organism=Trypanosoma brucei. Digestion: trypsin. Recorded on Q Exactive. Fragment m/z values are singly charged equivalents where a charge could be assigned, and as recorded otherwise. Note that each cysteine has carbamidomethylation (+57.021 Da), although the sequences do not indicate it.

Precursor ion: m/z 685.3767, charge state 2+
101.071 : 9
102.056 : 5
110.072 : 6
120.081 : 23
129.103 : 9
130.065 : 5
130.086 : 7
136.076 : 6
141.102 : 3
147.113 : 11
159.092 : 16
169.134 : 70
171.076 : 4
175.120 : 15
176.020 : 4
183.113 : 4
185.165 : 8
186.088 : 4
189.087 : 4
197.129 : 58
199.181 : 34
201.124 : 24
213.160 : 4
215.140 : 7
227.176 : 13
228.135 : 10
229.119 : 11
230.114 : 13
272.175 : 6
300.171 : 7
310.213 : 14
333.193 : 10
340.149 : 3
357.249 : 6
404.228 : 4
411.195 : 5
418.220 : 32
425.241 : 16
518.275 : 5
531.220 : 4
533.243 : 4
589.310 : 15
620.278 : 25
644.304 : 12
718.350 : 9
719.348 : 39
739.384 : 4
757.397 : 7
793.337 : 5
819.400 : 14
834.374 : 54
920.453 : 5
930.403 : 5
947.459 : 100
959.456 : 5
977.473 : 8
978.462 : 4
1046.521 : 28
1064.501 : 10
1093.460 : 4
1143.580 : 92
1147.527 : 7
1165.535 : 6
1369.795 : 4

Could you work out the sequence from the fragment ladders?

The precursor ion at m/z 685.3767 carries charge 2+, so its neutral mass is 1368.739 Da.

y series, C-terminal end first, starting from the mass of water plus a proton (19.018):
y1 175.120: +156.102 = R
y3 418.220: +243.100 = a gap that may be D + Q, or E + N, or G + W (this step gives no order)
y4 533.243: +115.023 = D
y5 620.278: +87.035 = S
y6 719.348: +99.070 = V
y7 834.374: +115.026 = D
y8 947.459: +113.085 = L/I
y9 1046.521: +99.062 = V
y10 1143.580: +97.059 = P
Whole peptide (MH+) minus the last y ion: 226.17 = possibly L/I + L/I

Reading, N- to C-terminus: <226.17>PVLDVSD<243.100>R (unresolved stretches are given as masses). L stands for leucine or isoleucine, which have the same mass.

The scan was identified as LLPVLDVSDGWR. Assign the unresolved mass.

226.17 = LL (calculated 226.168)
243.100 = GW (calculated 243.101)
Whole peptide: calculated 1368.740 Da, measured 1368.739.

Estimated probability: 99%
Fragment matches:
* 159.092 = imm. W
* 169.134 = int PV-CO
* 175.120 = y1
* 185.165 = int VL-CO
* 197.129 = int PV
* 199.181 = a2
* 201.124 = int LD-CO
* 213.160 = int VL
* 227.176 = b2
* 229.119 = int LD
* 310.213 = int LPV
* 418.220 = y3
* 425.241 = int PVLD
* 533.243 = y4
* 620.278 = y5
* 719.348 = y6
* 834.374 = y7
* 947.459 = y8
* 1046.521 = y9
* 1143.580 = y10